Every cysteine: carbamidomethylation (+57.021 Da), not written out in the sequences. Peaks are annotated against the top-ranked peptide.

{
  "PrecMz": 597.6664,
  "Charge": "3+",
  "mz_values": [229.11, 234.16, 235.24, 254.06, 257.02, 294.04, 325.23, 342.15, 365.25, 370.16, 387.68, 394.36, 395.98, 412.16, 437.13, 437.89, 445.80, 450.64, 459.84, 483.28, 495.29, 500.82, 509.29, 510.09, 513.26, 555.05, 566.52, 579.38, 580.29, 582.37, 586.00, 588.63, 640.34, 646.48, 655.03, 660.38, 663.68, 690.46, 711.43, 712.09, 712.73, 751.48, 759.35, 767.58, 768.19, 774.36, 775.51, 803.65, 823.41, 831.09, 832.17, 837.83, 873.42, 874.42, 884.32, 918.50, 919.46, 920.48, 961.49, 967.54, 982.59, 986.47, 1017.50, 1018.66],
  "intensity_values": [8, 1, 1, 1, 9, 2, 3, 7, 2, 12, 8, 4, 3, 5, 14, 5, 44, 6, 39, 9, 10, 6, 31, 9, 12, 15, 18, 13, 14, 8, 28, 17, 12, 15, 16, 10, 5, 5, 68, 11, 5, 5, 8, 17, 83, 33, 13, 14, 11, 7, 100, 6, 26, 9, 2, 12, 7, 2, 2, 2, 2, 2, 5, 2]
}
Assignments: y3 +FNK(+4) at 412.16, y4 +T at 513.26, y5 +F at 660.38, y6 +N at 774.36, y6++ at 387.68, y7 +V at 873.42, y8 +L at 986.47, y11++ +QHG at 655.03, y12++ +L at 711.43, y13++ +L at 768.19, y14++ +A at 803.65, y15++ +G at 832.17, y15+++ at 555.05, b4 at 257.02, b5 +L at 370.16, b6 +L at 483.28, b10 at 918.50, b10++ at 459.84, b11 +V at 1017.50, b11++ at 509.29, b12++ +N at 566.52, b13++ +F at 640.34, b14++ +T at 690.46, y4-H2O at 495.29, a4 at 229.11, a5 at 342.15, y11+++ or y7++ at 437.13, y6 M+1 at 775.51, y7 M+1 at 874.42, b10 M+1 at 919.46, b11 M+1 at 1018.66
Best hit: GAGALLQHGLVNFTFNK(+4)
Assignment confidence: 99%
Next best: n/a
Modifications: a SILAC label on K17 | Formula: C82H123[2H]4N23O22 | Share of listed intensity explained: 70% | Cleavages seen: 11 of 16 | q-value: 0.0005 | From protein: Serine--tRNA ligase, mitochondrial (SARS2, Q9NP81) | Residues: 233-249 | Protein's organism: Homo sapiens

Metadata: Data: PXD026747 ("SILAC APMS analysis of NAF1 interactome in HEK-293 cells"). The analysed material came from Homo sapiens. Sample details: strain: Flp-In T-REx 293; material: cells; time: 3 h induction. Proteolytic enzyme: trypsin. Spectra from LTQ Orbitrap Elite. Low-resolution MS/MS; allow 0.5 m/z on fragment masses.